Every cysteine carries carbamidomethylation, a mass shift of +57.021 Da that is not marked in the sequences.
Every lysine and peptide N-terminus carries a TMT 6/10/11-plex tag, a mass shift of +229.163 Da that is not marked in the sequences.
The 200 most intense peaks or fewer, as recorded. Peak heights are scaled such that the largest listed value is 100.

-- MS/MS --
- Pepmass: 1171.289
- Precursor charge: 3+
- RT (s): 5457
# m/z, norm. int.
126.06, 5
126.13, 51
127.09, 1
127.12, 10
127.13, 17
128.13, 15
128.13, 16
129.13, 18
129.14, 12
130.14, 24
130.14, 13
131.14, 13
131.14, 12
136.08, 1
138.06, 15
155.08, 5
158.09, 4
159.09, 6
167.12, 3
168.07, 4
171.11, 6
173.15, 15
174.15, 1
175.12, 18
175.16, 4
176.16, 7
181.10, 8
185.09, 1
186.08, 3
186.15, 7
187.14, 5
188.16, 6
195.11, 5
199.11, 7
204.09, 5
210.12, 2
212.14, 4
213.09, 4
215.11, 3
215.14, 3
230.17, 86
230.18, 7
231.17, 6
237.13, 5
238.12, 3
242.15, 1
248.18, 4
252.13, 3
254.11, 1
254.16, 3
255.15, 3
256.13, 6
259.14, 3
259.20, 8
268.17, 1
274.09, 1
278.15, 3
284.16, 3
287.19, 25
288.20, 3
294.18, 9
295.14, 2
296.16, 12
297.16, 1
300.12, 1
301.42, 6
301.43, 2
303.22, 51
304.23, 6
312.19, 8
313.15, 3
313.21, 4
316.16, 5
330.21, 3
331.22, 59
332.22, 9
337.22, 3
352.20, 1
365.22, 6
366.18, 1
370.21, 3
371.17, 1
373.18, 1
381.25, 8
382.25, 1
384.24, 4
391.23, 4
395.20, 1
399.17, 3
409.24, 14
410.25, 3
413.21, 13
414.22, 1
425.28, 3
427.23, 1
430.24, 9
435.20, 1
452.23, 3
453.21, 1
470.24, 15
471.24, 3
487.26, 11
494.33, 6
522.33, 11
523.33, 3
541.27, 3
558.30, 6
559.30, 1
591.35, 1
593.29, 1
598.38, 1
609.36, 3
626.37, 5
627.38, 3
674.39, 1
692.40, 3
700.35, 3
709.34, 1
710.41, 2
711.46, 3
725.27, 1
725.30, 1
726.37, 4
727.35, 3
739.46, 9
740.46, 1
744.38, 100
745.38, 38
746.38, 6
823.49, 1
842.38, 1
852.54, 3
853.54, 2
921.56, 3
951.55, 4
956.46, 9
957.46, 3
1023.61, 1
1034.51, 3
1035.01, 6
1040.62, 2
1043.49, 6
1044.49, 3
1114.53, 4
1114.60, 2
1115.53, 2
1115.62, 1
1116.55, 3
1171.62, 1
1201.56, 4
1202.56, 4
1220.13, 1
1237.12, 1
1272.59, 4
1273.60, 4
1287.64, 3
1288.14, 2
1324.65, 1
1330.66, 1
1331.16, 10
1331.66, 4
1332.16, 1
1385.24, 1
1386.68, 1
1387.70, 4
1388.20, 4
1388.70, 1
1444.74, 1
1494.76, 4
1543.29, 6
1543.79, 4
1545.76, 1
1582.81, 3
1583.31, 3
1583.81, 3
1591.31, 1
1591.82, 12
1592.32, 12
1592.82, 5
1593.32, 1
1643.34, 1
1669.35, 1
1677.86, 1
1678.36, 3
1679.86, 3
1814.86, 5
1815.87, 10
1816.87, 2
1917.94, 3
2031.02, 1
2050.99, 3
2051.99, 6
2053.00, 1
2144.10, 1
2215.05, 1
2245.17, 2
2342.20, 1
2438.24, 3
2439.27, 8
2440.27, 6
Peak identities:
- y1 +R, 175.12
- y4 +PGT, 430.24
- y5 +G, 487.26
- y6 +A, 558.30
- y7 +W, 744.38
- y9 +PD, 956.46
- y10 +S, 1043.49
- y11 +A, 1114.53
- y12 +S, 1201.56
- y13 +A, 1272.59
- y19, 1814.86
- y21++ +PR, 1034.51
- y26++, 1330.66
- y31++, 1591.31
- b1 +T, 331.22
- b4 +PPT, 626.37
- b5 +L, 739.46
- b6 +L, 852.54
- b8 +ST, 1040.62
- y1-NH3, 158.09
- y2-NH3, 259.14
- y3-NH3, 316.16
- y4-NH3, 413.21
- y5-NH3, 470.24
- y6-NH3, 541.27
- y7-H2O, 726.37
- y7-NH3, 727.35
- y8-NH3, 842.38
- y21-NH3, 2050.99
- y31-NH3++, 1582.81
- b7-H2O, 921.56
- a1, 303.22
- a4, 598.38
- a5, 711.46
- GP-CO internal, 127.09
- GP internal, 155.08
- PP-CO internal, 167.12
- PT-CO internal, 171.11
- PT-H2O internal, 181.10
- PS internal, 185.09
- TL-CO internal, 187.14
- PP internal, 195.11
- PT internal, 199.11
- PD internal, 213.09
- TL internal, 215.14
- ASP-H2O internal, 238.12
- LQ internal, 242.15
- PR internal, 254.16
- ASP internal, 256.13
- PPT-H2O internal, 278.15
- PTL-H2O internal, 294.18
- PPT internal, 296.16
- SPD internal, 300.12
- PTL internal, 312.19
- GPGT internal, 313.15
- PDW internal, 399.17
- PPTL internal, 409.24
- PTLL internal, 425.28
- PPTLL internal, 522.33
- PPTLLS internal, 609.36
- immonium Y, 136.08
- immonium W, 159.09
- whole tag, 230.17
- reporter ion, 126.13
- reporter ion, 127.12
- reporter ion, 127.13
- reporter ion, 128.13
- reporter ion, 128.13
- reporter ion, 129.13
- reporter ion, 129.14
- reporter ion, 130.14
- reporter ion, 130.14
- reporter ion, 131.14
- reporter ion, 131.14
- whole tag 13C, 231.17
- PPT internal 13C, 297.16
- a1 13C, 304.23
- b1 13C, 332.22
- PPTL internal 13C, 410.25
- y4-NH3 13C, 414.22
- y5-NH3 13C, 471.24
- PPTLL internal 13C, 523.33
- y6 13C, 559.30
- b4 13C, 627.38
- b5 13C, 740.46
- y7 13C, 745.38
- y7 13C2, 746.38
- b6 13C, 853.54
- y9 13C, 957.46
- y21++ 13C, 1035.01
- y10 13C, 1044.49
- y11 13C, 1115.53
- y12 13C, 1202.56
- y13 13C, 1273.60
- y31-NH3++ 13C, 1583.31
- y31-NH3++ 13C2, 1583.81
- y19 13C, 1815.87
- y19 13C2, 1816.87
- y21-NH3 13C, 2051.99
- y21-NH3 13C2, 2053.00
Potential peptides:
1. TPPTLLSTLQYPRPSSGTLASASPDWAGPGTR [90%]
PTMs: only the fixed ones; Elemental formula: C153[13C]4H248N41[15N]O49; Intensity explained: 72%; Backbone bonds with an ion: 17 of 31; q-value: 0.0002; Organism: Mus musculus; Neutral mass: 3510.845 Da; Stretches of unproven order: P2-T4, S7-T8, L9-Y11, P12-R13, P14-L19, P24-D25, P29-T31

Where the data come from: Species: Mus musculus. Proteins were digested with trypsin. The mass spectrometer used was Q Exactive HF, with HCD as the fragmentation method.